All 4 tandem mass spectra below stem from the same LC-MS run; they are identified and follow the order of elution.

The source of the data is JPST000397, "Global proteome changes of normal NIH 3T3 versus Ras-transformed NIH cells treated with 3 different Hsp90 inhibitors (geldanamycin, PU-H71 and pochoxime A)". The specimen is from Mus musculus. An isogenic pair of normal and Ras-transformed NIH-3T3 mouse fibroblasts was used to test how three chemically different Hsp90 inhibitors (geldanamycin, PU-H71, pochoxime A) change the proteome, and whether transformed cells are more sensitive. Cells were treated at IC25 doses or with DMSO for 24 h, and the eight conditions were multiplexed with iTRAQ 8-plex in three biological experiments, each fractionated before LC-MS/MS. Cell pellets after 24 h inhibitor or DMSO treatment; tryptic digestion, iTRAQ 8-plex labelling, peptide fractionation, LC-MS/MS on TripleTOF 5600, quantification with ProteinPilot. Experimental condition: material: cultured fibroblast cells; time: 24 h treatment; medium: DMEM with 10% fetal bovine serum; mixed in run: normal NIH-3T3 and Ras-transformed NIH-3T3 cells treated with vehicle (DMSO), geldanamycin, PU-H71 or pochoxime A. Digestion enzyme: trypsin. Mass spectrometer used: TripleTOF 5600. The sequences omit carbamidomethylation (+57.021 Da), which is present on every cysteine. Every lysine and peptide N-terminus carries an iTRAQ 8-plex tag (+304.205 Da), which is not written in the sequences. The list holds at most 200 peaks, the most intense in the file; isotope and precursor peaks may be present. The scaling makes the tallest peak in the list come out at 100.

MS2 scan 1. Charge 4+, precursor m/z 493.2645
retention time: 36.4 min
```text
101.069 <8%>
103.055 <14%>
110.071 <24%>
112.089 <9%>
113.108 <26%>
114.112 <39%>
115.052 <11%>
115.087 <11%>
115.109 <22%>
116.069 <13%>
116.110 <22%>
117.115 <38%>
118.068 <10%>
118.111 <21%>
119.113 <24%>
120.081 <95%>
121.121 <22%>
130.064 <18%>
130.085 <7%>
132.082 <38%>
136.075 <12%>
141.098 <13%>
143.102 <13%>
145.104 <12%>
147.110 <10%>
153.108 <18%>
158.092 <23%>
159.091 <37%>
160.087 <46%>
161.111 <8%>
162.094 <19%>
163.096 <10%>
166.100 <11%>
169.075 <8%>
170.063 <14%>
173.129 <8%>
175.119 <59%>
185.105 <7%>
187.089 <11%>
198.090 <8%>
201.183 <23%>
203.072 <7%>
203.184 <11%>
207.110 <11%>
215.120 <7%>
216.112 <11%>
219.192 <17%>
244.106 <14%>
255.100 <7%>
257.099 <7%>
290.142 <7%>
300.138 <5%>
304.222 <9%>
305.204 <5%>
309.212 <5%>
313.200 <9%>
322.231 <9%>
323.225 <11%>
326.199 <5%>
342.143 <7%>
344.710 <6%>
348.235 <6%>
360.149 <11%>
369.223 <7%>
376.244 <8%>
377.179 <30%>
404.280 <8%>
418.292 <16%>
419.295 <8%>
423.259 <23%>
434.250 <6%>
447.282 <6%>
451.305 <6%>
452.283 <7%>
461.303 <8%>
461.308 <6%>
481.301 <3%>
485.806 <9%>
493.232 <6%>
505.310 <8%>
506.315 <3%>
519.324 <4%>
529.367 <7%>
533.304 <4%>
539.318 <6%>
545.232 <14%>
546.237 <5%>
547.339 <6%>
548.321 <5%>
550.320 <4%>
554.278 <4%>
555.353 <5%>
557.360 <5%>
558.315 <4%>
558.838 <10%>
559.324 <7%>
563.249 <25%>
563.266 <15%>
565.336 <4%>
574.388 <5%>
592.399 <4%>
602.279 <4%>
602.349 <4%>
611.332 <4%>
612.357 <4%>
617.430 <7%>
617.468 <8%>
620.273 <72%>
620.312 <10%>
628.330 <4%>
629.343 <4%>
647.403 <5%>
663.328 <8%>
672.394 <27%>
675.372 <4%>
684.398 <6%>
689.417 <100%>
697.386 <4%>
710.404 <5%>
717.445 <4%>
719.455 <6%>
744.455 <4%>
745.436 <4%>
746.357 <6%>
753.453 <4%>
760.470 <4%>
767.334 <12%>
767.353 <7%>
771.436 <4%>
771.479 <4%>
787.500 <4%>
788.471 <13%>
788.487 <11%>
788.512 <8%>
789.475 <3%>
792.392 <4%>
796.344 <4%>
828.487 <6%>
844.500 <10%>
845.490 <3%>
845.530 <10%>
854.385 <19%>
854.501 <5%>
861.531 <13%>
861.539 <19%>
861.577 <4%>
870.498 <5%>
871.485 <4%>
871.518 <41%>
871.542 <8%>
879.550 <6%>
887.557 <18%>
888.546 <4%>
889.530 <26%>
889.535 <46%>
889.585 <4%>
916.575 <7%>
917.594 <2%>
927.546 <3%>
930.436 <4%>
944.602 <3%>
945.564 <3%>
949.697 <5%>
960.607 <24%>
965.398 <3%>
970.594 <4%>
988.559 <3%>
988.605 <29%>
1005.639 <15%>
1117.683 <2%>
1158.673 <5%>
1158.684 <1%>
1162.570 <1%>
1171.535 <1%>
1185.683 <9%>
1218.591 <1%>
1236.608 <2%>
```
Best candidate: RLDVTVQSFGWSDR 99%
Molecular formula: C80[13C]7H136N25[15N]O26
Precursor mass error: -1.8 ppm
Precursor neutral mass: 1969.029 Da
Matched peaks: 101.069 = immonium Q; 113.108 = reporter ion; 114.112 = reporter ion; 115.109 = reporter ion; 116.110 = reporter ion; 117.115 = reporter ion; 118.111 = reporter ion; 119.113 = reporter ion; 121.121 = reporter ion; 158.092 = y1-17; 159.091 = immonium W; 175.119 = y1; 290.142 = y2; 360.149 = y3-17; 377.179 = y3; 461.308 = b1; 485.806 = b6-18^2; 550.320 = b7-17^2; 557.360 = b2-17; 558.838 = b7^2; 563.249 = y4; 574.388 = b2; 602.349 = b8^2; 620.273 = y5; 672.394 = b3-17; 689.417 = b3; 746.357 = y13-18^2; 767.353 = y6; 788.487 = b4; 854.385 = y7; 861.539 = a5; 871.542 = b5-18; 889.535 = b5; 960.607 = a6; 965.398 = y8-17; 970.594 = b6-18; 988.605 = b6; 1185.683 = b8-18

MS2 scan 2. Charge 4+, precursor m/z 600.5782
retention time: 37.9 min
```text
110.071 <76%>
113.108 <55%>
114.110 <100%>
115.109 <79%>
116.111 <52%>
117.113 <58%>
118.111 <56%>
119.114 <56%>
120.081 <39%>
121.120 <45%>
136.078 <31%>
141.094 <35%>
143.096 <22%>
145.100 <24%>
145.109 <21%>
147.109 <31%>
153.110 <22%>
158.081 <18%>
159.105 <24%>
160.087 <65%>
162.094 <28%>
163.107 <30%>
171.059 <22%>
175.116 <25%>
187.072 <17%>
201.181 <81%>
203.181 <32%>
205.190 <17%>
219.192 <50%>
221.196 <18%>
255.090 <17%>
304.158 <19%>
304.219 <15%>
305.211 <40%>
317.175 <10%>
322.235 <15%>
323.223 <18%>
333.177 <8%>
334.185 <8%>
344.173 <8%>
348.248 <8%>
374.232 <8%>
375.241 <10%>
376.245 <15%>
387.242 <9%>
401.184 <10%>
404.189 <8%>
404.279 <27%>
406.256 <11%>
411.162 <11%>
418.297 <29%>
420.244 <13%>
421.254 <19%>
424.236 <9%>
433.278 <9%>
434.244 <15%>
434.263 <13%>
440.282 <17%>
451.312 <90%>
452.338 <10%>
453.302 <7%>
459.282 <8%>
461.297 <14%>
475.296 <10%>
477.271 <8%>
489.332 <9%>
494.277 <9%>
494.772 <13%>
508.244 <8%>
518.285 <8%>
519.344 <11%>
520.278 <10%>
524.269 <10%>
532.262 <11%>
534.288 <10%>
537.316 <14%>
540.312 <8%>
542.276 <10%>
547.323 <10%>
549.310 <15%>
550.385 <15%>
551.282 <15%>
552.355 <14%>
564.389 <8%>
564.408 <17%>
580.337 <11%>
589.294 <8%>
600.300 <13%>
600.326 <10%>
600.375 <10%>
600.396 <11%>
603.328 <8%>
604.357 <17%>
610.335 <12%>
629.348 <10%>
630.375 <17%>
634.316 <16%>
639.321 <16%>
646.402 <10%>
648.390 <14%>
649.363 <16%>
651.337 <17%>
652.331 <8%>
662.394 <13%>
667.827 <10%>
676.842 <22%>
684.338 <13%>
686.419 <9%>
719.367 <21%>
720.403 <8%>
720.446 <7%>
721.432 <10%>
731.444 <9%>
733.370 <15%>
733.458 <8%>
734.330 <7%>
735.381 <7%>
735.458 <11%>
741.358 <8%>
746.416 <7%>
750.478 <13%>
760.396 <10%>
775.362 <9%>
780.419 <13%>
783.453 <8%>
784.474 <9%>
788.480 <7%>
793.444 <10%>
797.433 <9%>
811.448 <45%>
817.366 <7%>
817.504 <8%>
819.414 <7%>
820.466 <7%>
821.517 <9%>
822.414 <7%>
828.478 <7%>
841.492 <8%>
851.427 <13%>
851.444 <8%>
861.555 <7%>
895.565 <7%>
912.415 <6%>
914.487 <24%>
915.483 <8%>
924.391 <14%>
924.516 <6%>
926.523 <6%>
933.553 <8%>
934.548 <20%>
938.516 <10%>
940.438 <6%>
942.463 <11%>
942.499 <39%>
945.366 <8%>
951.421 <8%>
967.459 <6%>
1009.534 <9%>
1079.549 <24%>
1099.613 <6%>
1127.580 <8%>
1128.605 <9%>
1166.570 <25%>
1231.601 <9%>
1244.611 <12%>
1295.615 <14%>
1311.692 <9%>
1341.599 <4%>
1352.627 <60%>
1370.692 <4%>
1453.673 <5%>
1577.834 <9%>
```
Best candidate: EITYMHSEGILAGELK 98%
Molecular formula: C93[13C]14H175N25[15N]2O32S
Precursor mass error: -7.9 ppm
Precursor neutral mass: 2398.284 Da
Matched peaks: 110.071 = immonium H; 113.108 = reporter ion; 114.110 = reporter ion; 115.109 = reporter ion; 116.111 = reporter ion; 117.113 = reporter ion; 118.111 = reporter ion; 119.114 = reporter ion; 121.120 = reporter ion; 136.078 = immonium Y; 305.211 = intact tag; 406.256 = a1; 411.162 = internal HSEG; 434.263 = b1; 451.312 = y1; 459.282 = y6-17^2; 519.344 = a2; 564.408 = y2; 630.375 = b3-18; 639.321 = b8-18^2; 648.390 = b3; 667.827 = b9-18^2; 720.403 = y11-18^2; 733.370 = b10^2; 750.478 = y4; 783.453 = a4; 793.444 = b4-18; 811.448 = b4; 821.517 = y5; 942.499 = b5; 1079.549 = b6; 1166.570 = b7; 1295.615 = b8; 1352.627 = b9

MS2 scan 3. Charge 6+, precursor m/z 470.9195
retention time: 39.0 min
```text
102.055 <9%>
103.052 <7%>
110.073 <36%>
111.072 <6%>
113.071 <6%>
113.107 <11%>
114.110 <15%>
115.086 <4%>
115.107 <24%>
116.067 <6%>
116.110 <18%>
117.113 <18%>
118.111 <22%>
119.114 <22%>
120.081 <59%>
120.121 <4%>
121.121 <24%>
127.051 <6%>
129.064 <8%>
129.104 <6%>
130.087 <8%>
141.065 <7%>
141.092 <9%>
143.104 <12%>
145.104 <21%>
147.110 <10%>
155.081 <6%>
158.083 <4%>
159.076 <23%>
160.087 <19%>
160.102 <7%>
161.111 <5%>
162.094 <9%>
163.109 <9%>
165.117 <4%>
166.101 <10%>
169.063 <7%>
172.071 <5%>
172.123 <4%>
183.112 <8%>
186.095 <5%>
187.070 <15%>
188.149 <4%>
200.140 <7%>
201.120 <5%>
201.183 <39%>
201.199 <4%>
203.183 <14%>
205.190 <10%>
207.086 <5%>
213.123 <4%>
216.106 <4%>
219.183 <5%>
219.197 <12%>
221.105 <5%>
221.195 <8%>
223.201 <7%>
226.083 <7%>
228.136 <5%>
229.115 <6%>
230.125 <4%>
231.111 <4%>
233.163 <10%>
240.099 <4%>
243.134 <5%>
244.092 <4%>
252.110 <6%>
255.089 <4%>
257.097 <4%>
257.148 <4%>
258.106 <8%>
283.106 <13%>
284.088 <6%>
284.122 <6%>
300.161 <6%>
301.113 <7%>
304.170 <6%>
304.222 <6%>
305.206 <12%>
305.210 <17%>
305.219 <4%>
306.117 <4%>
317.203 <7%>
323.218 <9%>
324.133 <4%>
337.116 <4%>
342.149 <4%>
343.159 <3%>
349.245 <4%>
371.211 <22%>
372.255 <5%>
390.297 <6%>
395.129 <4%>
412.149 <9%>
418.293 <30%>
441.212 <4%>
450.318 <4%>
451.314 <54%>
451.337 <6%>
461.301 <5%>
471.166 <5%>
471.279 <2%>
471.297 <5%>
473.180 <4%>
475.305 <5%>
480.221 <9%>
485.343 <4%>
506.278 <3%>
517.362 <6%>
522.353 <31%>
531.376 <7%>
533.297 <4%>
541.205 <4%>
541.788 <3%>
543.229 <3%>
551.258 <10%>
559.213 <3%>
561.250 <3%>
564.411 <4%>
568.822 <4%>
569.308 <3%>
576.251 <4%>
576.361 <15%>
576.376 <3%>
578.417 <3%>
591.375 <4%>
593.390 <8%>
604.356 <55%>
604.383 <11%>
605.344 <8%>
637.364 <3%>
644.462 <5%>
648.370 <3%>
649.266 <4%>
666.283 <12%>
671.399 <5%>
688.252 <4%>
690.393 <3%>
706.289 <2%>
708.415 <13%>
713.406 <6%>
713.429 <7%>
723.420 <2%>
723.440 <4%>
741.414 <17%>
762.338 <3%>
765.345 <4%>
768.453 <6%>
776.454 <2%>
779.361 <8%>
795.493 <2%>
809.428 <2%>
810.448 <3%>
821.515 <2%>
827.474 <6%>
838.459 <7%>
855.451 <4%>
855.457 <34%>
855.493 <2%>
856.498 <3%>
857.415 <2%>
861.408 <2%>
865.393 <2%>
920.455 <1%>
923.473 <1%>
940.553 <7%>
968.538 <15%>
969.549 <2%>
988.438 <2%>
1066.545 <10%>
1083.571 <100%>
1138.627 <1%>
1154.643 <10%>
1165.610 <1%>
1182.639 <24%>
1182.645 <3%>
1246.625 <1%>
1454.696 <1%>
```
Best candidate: LGEHNIDVLEGNEQFINAAK as its M+1 isotope 85%; LGEHNINVLEGNEQFIDAAK as its M+1 isotope 5%
Another sequence also explains some of the peaks.
Molecular formula: C110[13C]14H199N33[15N]2O39
Precursor neutral mass: 2819.473 Da (M+1 peak)
Matched peaks (best match): 102.055 = immonium E; 110.073 = immonium H; 113.107 = reporter ion; 114.110 = reporter ion; 115.107 = reporter ion; 116.110 = reporter ion; 117.113 = reporter ion; 118.111 = reporter ion; 119.114 = reporter ion; 120.121 = reporter ion; 121.121 = reporter ion; 301.113 = internal EGN; 305.210 = intact tag; 343.159 = internal NID; 371.211 = b4^2; 390.297 = a1; 418.293 = b1; 451.314 = y1; 522.353 = y2; 576.361 = a3; 593.390 = y3; 604.356 = b3; 648.370 = b9^2; 741.414 = b4; 855.457 = b5; 968.538 = b6; 969.549 = b6 13C; 1066.545 = b7-17; 1083.571 = b7; 1154.643 = a8; 1165.610 = b8-17; 1182.639 = b8

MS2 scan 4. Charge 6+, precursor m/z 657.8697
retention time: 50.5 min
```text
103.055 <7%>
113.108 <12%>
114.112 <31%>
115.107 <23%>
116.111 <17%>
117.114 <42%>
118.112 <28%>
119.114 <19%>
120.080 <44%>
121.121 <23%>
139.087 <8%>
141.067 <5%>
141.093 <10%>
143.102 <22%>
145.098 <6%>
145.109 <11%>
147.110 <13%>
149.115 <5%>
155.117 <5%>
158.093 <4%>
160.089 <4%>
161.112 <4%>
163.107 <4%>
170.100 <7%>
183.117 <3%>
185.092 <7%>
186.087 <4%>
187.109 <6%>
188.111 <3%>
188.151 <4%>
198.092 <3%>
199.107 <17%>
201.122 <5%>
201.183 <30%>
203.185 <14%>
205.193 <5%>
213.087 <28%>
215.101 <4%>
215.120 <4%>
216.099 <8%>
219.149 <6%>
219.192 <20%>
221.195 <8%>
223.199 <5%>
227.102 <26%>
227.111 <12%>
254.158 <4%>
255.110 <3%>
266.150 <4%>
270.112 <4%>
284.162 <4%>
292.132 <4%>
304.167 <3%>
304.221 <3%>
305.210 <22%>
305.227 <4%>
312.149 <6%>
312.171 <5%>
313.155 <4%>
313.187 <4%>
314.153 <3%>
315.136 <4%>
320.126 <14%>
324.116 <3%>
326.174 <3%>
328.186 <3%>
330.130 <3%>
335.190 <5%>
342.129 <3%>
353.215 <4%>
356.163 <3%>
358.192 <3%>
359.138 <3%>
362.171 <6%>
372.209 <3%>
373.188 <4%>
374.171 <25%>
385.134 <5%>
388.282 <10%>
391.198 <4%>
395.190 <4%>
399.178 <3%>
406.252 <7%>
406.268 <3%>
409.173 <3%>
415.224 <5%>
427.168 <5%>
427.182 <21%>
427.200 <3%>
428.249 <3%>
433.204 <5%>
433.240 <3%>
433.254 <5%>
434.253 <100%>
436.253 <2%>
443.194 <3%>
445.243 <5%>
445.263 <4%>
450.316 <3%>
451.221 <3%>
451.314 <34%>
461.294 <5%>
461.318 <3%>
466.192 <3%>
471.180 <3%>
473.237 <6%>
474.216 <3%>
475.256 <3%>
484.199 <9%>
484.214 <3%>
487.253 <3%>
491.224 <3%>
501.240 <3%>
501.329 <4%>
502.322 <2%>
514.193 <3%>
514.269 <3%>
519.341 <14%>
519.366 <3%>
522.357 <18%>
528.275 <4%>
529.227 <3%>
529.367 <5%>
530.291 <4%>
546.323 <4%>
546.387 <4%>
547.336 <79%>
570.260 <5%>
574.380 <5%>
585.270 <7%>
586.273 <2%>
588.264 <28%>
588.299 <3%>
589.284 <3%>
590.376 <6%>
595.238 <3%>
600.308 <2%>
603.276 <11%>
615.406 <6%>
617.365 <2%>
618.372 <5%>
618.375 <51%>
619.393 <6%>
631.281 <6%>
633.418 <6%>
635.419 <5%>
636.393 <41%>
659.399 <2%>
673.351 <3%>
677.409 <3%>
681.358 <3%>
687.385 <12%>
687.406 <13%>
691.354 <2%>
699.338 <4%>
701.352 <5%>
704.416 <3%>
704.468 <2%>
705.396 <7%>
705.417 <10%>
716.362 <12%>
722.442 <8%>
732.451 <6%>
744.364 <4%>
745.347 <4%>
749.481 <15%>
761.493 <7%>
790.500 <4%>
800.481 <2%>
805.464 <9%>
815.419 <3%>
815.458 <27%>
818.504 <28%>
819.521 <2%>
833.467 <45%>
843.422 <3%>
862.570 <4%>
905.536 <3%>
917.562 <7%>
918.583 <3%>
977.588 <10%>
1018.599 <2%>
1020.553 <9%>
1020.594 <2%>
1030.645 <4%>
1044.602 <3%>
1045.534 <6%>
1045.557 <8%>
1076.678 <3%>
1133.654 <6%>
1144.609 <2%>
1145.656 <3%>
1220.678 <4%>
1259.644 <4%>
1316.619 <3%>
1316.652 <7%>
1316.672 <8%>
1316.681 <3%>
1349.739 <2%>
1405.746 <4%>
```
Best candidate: ELASQPDVDGFLVGGASLKPEFVDIINAK 90%
Molecular formula: C158[13C]21H289N42[15N]3O53
Precursor mass error: -4.4 ppm
Protein match: Triosephosphate isomerase (Tpi1, P17751)
Position in protein: 220-248
Precursor neutral mass: 3941.175 Da
Matched peaks: 113.108 = reporter ion; 114.112 = reporter ion; 115.107 = reporter ion; 116.111 = reporter ion; 117.114 = reporter ion; 118.112 = reporter ion; 119.114 = reporter ion; 121.121 = reporter ion; 158.093 = internal NA-28; 185.092 = internal PD-28; 186.087 = internal NA; 187.109 = internal DV-28; 199.107 = internal PE-28; 201.122 = internal SL; 213.087 = internal PD; 215.101 = internal DV; 216.099 = internal SQ; 227.102 = internal PE; 305.210 = intact tag; 320.126 = internal DGF; 328.186 = internal VDI; 330.130 = internal DVD; 362.171 = internal FVD; 374.171 = internal PEF; 406.252 = a1; 427.182 = internal PDVD; 433.204 = internal DGFL; 434.253 = b1; 451.314 = y1; 473.237 = internal PEFV; 475.256 = internal FVDI; 484.199 = internal PDVDG; 519.341 = a2; 522.357 = y2; 546.387 = internal LK; 547.336 = b2; 588.264 = internal PEFVD; 590.376 = a3; 618.375 = b3; 633.418 = internal SLK; 636.393 = y3; 659.399 = internal KPE; 677.409 = a4; 687.406 = b4-18; 701.352 = internal PEFVDI; 705.417 = b4; 732.451 = y4-17; 749.481 = y4; 815.458 = b5-18; 833.467 = b5; 862.570 = y5; 977.588 = y6; 1045.557 = b7; 1076.678 = y7; 1144.609 = b8; 1259.644 = b9; 1316.672 = b10